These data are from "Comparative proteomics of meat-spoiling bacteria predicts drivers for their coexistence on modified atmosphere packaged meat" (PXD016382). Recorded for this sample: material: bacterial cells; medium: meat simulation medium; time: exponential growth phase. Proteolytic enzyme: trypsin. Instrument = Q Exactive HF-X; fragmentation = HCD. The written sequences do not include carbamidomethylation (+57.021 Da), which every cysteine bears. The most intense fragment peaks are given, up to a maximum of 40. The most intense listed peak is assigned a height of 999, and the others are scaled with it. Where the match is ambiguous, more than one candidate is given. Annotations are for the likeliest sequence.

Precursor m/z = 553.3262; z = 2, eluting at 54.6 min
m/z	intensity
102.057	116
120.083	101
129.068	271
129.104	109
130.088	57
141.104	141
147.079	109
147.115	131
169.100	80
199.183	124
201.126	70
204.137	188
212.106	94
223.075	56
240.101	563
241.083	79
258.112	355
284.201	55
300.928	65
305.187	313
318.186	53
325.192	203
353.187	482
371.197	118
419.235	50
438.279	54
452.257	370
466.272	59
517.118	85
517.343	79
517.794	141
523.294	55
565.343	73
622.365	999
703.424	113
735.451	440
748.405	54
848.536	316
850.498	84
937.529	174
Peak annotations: y_6 = 622.37, b_2-18 = 240.10, b_3-18 = 353.19, y_7 = 735.45, y_4 = 452.26, b_2 = 258.11, y_8 = 848.54, y_3 = 305.19, y_2 = 204.14, y_1 = 147.12, b_3 = 371.20, a_1 = 102.06, y_1-18 = 129.10, imm. F = 120.08, b_2-17 = 241.08, y_5 = 565.34, b_4-18 = 466.27, y_1-17 = 130.09, b_5-18 = 523.29, int. LIG = 284.20, int. GIF = 318.19, int. GIFT = 419.24
Potential peptides:
  EQLIGIFTGK [confident, 99%]
PTMs: none
Elemental formula: C51H84N12O15
Calculated mass: 1104.6179 Da
Error: +18.0 ppm
Bonds covered: 8 of 9
From protein: Phosphate-binding protein (pstS, A0A1D2LUP7)
Measured neutral mass: 1104.638 Da
Order not shown by the fragments: E1-Q2